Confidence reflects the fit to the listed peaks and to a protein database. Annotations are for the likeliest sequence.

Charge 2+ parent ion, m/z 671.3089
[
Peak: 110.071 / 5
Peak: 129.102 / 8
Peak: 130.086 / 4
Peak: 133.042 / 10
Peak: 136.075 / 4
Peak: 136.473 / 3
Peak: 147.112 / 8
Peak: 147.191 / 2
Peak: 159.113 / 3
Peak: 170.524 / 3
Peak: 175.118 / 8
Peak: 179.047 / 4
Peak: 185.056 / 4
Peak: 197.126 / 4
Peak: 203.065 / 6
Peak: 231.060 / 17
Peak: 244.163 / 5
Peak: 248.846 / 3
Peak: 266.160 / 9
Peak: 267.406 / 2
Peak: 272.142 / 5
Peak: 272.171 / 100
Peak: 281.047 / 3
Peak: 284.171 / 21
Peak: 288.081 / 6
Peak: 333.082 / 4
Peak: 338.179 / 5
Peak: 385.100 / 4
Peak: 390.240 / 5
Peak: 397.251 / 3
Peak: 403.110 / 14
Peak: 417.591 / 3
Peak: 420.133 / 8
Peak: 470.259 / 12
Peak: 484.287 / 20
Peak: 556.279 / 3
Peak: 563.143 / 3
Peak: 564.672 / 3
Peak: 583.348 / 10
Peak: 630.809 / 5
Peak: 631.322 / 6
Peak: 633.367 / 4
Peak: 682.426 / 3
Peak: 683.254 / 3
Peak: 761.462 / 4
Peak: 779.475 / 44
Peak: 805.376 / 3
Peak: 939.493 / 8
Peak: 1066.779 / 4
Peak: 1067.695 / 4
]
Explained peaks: Imm-H at 110.071; y1-H2O at 129.102; y1-NH3 at 130.086; Imm-C(cam) at 133.042; y1 at 147.112; int(PV) at 197.126; a2 at 203.065; b2 at 231.060; y2-H2O at 266.160; y2 at 284.171; b3 at 288.081; int(GDC[Carbamidomethyl]) at 333.082; int(SIH) at 338.179; b4-H2O at 385.100; y7++ at 390.240; y3 at 397.251; b4 at 403.110; y8++ at 470.259; y4 at 484.287; y10++ at 556.279; b5 at 563.143; y5 at 583.348; int(PVVSIH) at 633.367; y6 at 682.426; y7-H2O at 761.462; y7 at 779.475; y8 at 939.493
Proposed peptide: DDGDC[Carbamidomethyl]PVVSIHK (99%)
PTMs: carbamidomethylation on C5; Chemical formula: C55H88N16O21S; Error: +0.1 ppm; Share of listed intensity explained: 57%; Bond coverage: 10 of 11; Observed mass: 1340.603 Da; Order not fixed by the main ion series: none

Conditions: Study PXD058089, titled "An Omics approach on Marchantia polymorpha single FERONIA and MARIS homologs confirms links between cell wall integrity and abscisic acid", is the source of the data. Sample: Marchantia polymorpha. Sample details: run type: fraction series; material: thallus with rhizoids; pooled conditions: Tak-1, Tak-2, Mpfer-1, Mpmri-1; extract: strong cation exchange fractionation; fraction: SCX fraction 5. Peptides were produced with trypsin as the protease. Acquired on Q Exactive Plus with HCD.